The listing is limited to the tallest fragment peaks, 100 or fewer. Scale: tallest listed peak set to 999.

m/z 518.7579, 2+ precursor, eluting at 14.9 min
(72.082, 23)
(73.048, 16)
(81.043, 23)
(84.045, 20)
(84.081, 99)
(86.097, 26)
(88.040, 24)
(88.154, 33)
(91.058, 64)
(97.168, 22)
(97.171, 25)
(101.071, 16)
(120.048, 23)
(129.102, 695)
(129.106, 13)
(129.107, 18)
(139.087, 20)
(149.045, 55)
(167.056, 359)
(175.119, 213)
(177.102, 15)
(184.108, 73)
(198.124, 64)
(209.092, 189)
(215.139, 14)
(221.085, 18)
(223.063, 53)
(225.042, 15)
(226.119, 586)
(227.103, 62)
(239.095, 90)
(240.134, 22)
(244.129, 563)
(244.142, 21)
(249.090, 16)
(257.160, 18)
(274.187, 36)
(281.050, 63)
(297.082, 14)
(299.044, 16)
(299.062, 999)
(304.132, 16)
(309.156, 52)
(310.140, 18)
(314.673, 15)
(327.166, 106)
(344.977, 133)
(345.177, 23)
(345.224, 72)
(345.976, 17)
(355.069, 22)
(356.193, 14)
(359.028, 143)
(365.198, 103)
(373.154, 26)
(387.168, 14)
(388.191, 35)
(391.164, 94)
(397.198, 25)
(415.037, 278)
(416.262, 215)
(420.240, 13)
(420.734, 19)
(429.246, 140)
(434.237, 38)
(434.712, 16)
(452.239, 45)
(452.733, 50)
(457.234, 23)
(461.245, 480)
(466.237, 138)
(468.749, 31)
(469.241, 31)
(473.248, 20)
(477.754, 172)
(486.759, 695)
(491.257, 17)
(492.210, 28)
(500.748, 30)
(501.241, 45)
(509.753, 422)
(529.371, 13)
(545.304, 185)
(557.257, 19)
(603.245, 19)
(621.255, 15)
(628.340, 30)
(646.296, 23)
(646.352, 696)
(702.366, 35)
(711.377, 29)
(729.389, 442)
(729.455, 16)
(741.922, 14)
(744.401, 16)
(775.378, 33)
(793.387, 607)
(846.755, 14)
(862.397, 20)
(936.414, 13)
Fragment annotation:
y1 +R	175.119
y2 +V	274.187
y3 +A	345.224
y4 +A	416.262
y5 +E	545.304
y6 +T	646.352
y7 +M(ox)	793.387
y7++	397.198
y8++ +K	461.245
b2 +DK	244.129
b3 +M(ox)	391.164
b4 +T	492.210
b5 +E	621.255
b8 +AAV	862.397
y2-NH3	257.160
y6-H2O	628.340
y6-H2O++	314.673
y7-CH4SO	729.389
y7-H2O	775.378
y7-CH4SO++	365.198
y7-H2O++	388.191
y8-CH4SO++	429.246
y8-H2O++	452.239
y8-NH3++	452.733
b2-H2O	226.119
b2-NH3	227.103
b3-CH4SO	327.166
b3-H2O	373.154
b5-CH4SO	557.257
b5-H2O	603.245
a1	88.040
prec-CH4SO++	486.759
prec-H2O++	509.753
internal M(ox)T	249.090
immonium V	72.082
immonium E-H2O	84.045
immonium K-NH3	84.081
Matches:
- DKM(ox)TEAAVR, 0.99
Modifications: oxidation on M3
Precursor error: -0.6 ppm
Bonds covered: 8 of 8
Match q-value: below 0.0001
Protein: Pyruvate carboxylase (Pcb, Q0E9E2)
Organism: Drosophila melanogaster

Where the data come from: The sample derives from Drosophila melanogaster. Sample details: strain: S2R+; material: cells; genotype: control knockdown (lacZ dsRNA). Digestion enzyme: trypsin. Acquired on Q Exactive Plus with HCD.